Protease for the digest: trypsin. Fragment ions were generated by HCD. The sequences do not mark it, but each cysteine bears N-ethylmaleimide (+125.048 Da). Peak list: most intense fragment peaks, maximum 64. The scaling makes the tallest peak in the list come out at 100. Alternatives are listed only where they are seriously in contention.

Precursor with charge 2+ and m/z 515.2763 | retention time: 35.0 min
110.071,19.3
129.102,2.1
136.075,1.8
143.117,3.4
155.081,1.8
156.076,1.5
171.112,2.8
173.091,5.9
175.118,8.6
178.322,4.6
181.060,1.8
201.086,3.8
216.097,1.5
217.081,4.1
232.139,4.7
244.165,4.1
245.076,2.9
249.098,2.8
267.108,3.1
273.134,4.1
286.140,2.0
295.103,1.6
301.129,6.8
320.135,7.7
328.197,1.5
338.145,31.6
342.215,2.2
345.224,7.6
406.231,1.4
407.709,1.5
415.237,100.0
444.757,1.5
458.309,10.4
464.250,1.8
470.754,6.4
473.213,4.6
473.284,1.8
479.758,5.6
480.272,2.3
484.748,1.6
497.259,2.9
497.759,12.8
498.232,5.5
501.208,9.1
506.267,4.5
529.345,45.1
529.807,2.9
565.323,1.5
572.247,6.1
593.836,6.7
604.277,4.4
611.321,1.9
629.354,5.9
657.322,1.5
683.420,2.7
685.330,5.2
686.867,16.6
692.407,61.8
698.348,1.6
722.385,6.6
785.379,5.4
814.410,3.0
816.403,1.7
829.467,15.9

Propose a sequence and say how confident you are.
AEHYAILGR
Assignment confidence: firm
Alternative assignments: none found

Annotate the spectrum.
[(110.071, "imm(H)"), (136.075, "imm(Y)"), (143.117, "internal-LG-CO"), (171.112, "internal-LG"), (173.091, "a2"), (175.118, "y1"), (201.086, "b2"), (232.139, "y2"), (249.098, "internal-EH-H2O"), (267.108, "internal-EH"), (273.134, "internal-HY-CO"), (301.129, "internal-HY"), (320.135, "b3-H2O"), (328.197, "y3-NH3"), (338.145, "b3"), (345.224, "y3"), (415.237, "y7++"), (458.309, "y4"), (470.754, "y8-H2O++"), (473.213, "a4"), (479.758, "y8++"), (501.208, "b4"), (506.267, "prec-H2O++"), (529.345, "y5"), (572.247, "b5"), (685.330, "b6"), (692.407, "y6"), (829.467, "y7")]

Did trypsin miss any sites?
It has none.

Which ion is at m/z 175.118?
m/z 175.118 corresponds to y1, i.e. the last residue (R), charge 1+.

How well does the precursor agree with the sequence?
Compared with the calculated m/z (515.2774), the error amounts to -2.2 ppm.